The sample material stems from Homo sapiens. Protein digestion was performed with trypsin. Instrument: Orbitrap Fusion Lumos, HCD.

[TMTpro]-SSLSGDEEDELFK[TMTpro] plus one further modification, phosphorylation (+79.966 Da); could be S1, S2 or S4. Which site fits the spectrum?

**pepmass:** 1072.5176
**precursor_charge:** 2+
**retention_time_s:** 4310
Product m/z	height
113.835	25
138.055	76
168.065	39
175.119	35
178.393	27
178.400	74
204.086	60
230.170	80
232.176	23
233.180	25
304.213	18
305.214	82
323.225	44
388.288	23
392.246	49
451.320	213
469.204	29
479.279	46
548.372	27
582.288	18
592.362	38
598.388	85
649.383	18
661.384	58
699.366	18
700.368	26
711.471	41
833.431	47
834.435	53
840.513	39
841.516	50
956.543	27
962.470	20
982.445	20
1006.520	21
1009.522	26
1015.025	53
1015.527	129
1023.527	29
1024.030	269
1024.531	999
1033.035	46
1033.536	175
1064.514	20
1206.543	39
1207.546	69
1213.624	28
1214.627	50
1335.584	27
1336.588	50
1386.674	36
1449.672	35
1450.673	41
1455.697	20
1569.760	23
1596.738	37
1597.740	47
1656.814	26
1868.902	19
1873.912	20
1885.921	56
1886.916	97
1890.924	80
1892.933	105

Ion evidence (b2 at 479.279 and b3 at 592.362) fits S4, not S2. The evidence from b1 at 392.246, b2 at 479.279 and b3 at 592.362 fits S4 and not S1. The modification is located at S4, i.e. [TMTpro]-SSLS[Phospho]GDEEDELFK[TMTpro].

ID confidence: 99%
Matched peaks:
451.320 y1
598.388 y2
711.471 y3
840.513 y4
1213.624 y7
392.246 b1
479.279 b2
592.362 b3
661.384 b4-H3PO4
833.431 b6-H3PO4
962.470 b7-H3PO4
1206.543 b9-H3PO4
1335.584 b10-H3PO4
1023.527 precursor-H3PO4++
305.214 whole tag